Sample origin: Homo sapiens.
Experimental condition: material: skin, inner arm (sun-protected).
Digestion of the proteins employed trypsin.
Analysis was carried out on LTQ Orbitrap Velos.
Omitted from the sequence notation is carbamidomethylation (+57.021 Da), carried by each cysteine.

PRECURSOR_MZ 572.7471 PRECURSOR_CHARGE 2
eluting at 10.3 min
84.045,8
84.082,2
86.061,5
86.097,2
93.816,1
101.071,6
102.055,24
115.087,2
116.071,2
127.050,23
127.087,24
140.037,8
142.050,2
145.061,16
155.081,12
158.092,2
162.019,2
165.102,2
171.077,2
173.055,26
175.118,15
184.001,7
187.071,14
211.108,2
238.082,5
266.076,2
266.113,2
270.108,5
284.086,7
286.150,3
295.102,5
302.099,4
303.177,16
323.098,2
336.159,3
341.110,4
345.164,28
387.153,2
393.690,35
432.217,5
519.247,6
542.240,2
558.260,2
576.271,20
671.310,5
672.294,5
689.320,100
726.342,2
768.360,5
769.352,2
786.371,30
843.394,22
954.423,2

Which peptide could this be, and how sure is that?
1. GDEGPP(ox)GSEGAR - highly likely, 90%

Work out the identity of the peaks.
84.045 imm. E-H2O
102.055 imm. E
127.087 GP-CO internal
145.061 a2
155.081 GP internal
158.092 y1-NH3
171.077 P(ox)G internal
173.055 b2
175.118 y1
187.071 EG internal
211.108 PP(ox) internal
284.086 b3-H2O
286.150 y3-NH3
302.099 b3
303.177 y3
336.159 y7-H2O(2+)
341.110 b4-H2O
345.164 y7(2+)
387.153 P(ox)GSE internal
393.690 y8(2+)
432.217 y4
519.247 y5
558.260 y6-H2O
576.271 y6
671.310 y7-H2O
672.294 y7-NH3
689.320 y7
768.360 y8-H2O
769.352 y8-NH3
786.371 y8
843.394 y9
954.423 y10-H2O